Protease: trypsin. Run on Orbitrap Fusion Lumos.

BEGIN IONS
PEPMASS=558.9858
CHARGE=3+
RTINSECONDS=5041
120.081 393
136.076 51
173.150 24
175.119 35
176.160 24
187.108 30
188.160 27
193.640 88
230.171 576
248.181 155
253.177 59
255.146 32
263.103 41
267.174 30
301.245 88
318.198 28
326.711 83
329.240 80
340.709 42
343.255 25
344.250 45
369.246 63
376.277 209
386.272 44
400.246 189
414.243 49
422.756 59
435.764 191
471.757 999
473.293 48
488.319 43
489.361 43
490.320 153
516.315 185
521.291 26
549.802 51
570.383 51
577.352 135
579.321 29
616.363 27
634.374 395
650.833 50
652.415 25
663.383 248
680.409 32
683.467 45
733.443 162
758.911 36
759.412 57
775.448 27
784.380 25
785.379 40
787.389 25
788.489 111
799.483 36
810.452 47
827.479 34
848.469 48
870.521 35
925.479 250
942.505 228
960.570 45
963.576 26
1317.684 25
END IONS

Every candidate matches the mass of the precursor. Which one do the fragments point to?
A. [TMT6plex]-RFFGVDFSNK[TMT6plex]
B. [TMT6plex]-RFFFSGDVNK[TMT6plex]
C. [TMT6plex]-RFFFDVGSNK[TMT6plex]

Chosen: C ([TMT6plex]-RFFFDVGSNK[TMT6plex]).

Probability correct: 0.99
Peaks accounted for: 471.757 = b5^2+ | 230.171 = tag ion | 634.374 = y4 | 120.081 = imm. F | 925.479 = b5-17 | 663.383 = b3-17 | 942.505 = b5 | 376.277 = y1 | 516.315 = b2-17 | 733.443 = y5 | 490.320 = y2 | 577.352 = y3 | 193.640 = b1^2+ | 549.802 = b7^2+ | 414.243 = b4^2+ | 848.469 = y6 | 473.293 = y2-17 | 810.452 = b4-17 | 386.272 = b1 | 340.709 = b3^2+ | 263.103 = int FD | 799.483 = a4 | 827.479 = b4 | 680.409 = b3 | 267.174 = b2^2+ | 616.363 = y4-18 | 521.291 = b6^2+ | 652.415 = a3